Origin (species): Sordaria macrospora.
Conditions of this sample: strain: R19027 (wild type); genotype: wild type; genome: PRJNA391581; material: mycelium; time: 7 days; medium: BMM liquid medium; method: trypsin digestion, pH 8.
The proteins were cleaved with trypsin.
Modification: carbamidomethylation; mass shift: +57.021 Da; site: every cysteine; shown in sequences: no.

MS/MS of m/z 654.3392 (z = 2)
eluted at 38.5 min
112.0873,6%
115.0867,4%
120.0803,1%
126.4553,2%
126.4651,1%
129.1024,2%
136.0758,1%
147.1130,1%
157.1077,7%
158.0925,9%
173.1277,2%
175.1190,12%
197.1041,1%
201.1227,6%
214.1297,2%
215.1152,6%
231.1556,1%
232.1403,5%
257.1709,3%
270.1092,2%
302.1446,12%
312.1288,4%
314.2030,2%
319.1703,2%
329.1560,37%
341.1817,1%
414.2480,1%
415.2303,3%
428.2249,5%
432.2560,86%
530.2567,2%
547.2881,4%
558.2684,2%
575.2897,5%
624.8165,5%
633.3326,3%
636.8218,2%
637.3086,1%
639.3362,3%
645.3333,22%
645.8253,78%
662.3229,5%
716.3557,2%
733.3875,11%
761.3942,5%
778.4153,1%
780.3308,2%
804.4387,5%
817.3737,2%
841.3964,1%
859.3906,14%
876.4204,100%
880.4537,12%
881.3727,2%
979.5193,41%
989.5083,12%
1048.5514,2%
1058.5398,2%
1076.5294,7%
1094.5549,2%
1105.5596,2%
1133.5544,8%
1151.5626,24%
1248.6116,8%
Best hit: RGDVFSVDISGR
ID confidence: 99%
Other possibilities: -
Chemical formula: C55H90N18O19; Theoretical neutral mass: 1306.6630 Da; Precursor error: +0.7 ppm; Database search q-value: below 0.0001; Stretches of unproven order: none
Peak labels: 112.09 R-17 immonium; 120.08 F immonium; 157.11 y1-18; 158.09 y1-17; 173.13 internal-IS-28; 175.12 y1; 197.10 b2-17; 201.12 internal-IS; 214.13 b2; 215.12 y2-17; 232.14 y2; 302.14 y3-17; 312.13 b3-17; 319.17 y3; 329.16 b3; 414.25 y4-18; 415.23 y4-17; 428.22 b4; 432.26 y4; 530.26 y5-17; 547.29 y5; 558.27 b5-17; 575.29 b5; 645.33 parent-18(2+); 645.83 parent-17(2+); 662.32 b6; 716.36 y7-17; 733.39 y7; 761.39 b7; 859.39 b8-17; 876.42 b8; 880.45 y8; 979.52 y9; 989.51 b9; 1058.54 b10-18; 1076.53 b10; 1094.55 y10; 1105.56 a11; 1133.55 b11; 1151.56 y11